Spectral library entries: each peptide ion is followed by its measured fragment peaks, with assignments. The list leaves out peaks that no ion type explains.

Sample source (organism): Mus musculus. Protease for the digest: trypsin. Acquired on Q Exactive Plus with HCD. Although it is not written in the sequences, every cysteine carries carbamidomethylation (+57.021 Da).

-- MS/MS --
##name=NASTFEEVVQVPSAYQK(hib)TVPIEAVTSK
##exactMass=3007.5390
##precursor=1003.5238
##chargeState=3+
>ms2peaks
101.071 : 7 imm. Q
129.103 : 6 y1-H2O
136.075 : 14 imm. Y
158.092 : 8 a2
167.081 : 9 internal-PS-H2O
183.149 : 13 internal-PI-CO
185.092 : 6 internal-PS
186.088 : 12 b2
211.144 : 9 internal-PI
228.134 : 13 internal-VQ
234.144 : 10 y2
238.120 : 17 internal-PSA-H2O
256.130 : 19 internal-PSA
277.118 : 6 internal-FE
298.178 : 6 internal-TVP
327.203 : 8 internal-VVQ
335.194 : 29 y3
340.188 : 21 internal-PIE
356.155 : 6 b4-H2O
406.161 : 6 internal-FEE
411.226 : 29 internal-PIEA
419.193 : 8 internal-PSAY
434.263 : 9 y4
503.227 : 7 b5-H2O
505.301 : 13 y5
510.296 : 17 internal-PIEAV
547.252 : 19 internal-PSAYQ
611.338 : 7 internal-PIEAVT
634.335 : 10 y6
762.294 : 7 b7-NH3
779.320 : 12 b7
826.474 : 7 y8-H2O
844.482 : 100 y8
860.379 : 11 b8-H2O
878.387 : 19 b8
903.000 : 7 y16²⁺
943.534 : 28 y9
977.459 : 14 b9
1044.597 : 24 y10
1204.598 : 6 b11
1258.733 : 21 y11
1369.773 : 9 y12-NH3
Confidence in the match: fairly high, 90%

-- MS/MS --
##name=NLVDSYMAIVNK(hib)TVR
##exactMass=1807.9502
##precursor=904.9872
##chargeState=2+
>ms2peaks
136.076 : 23 imm. Y
175.119 : 16 y1
200.140 : 100 a2
211.106 : 6 b2-NH3
228.135 : 48 b2
310.178 : 6 b3-NH3
327.205 : 20 b3
375.232 : 4 y3
589.372 : 5 y4
686.383 : 7 y5-NH3
703.411 : 17 y5
802.483 : 27 y6
915.568 : 27 y7
986.608 : 42 y8
1117.649 : 33 y9
1280.710 : 23 y10
1367.729 : 10 y11
1482.764 : 63 y12
1581.827 : 15 y13
Confidence in the match: fairly high, 90%